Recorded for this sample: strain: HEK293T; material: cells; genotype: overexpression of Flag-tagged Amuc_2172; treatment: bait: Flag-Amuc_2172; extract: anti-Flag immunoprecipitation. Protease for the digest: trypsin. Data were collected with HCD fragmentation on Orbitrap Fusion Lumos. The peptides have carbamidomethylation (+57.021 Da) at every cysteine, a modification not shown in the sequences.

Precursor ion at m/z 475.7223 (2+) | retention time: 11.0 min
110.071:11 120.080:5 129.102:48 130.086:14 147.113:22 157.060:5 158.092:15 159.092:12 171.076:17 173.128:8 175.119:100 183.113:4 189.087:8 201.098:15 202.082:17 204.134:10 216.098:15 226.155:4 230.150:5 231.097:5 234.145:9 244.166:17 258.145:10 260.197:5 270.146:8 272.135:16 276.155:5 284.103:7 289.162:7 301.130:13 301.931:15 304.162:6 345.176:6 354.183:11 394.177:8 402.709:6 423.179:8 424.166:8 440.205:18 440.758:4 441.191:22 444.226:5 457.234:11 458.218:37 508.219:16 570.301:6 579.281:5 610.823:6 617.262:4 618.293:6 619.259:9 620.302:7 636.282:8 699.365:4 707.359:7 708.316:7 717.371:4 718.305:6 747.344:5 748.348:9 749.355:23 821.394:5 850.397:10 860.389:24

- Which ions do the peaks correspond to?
  y1 +K at 147.113 | y2 +S at 234.145 | y3 +C at 394.177 | y4 +N at 508.219 | y5 +Q at 636.282 | y6 +L at 749.355 | b2 +SN at 202.082 | y1-H2O at 129.102 | y1-NH3 at 130.086

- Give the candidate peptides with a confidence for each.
  SNLQNCSK
Certainty: very strong
Alternatives: n/a

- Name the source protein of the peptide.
  DNA polymerase delta subunit 3 (POLD3, Q15054), residues 124 to 131.

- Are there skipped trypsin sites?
  No.